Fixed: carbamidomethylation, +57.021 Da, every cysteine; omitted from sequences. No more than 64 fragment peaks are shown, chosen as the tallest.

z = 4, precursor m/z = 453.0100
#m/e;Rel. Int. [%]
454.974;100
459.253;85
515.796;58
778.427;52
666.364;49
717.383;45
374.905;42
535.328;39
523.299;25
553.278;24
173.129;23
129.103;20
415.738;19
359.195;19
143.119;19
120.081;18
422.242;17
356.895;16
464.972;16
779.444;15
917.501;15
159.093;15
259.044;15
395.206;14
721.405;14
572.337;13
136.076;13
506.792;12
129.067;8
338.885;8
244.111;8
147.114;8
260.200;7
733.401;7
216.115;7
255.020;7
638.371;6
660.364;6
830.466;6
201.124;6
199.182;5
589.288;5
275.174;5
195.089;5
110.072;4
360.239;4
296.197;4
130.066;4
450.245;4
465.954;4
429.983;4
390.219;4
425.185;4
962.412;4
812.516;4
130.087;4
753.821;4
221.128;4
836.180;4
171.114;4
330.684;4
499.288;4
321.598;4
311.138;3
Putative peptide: KNFYLLLSIGHYGRK
Reliability: very strong
Elemental formula: C86H133N23O20
Calculated monoisotopic mass: 1808.0097 Da
Precursor mass error: +0.6 ppm
Intensity explained: 56%
Cleavages seen: 11 of 14
Protein match: Uncharacterized protein encoded by LINC01587 (LINC01587, Q99440)
Position in protein: 35-49
Organism: Homo sapiens
Measured neutral mass: 1808.011 Da
Order not fixed by the main ion series: K1-F3, G13-R14
Peak assignments:
147.114  y1
360.239  y3
523.299  y4
660.364  y5
330.684  y5++
717.383  y6
359.195  y6++
830.466  y7
415.738  y7++
917.501  y8
459.253  y8++
515.796  y9++
572.337  y10++
390.219  b3
553.278  b4
666.364  b5
779.444  b6
129.103  y1-H2O
130.087  y1-NH3
450.245  y8-H2O++
506.792  y9-H2O++
638.371  a5
143.119  internal IG-CO
171.114  internal IG
173.129  internal LS-CO
195.089  internal GH
201.124  internal LS
395.206  internal SIGH
425.185  internal NFY
110.072  Imm-H
120.081  Imm-F
136.076  Imm-Y

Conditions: The sample was obtained from Homo sapiens. Proteolysis was carried out with trypsin. MS/MS fragmentation: HCD.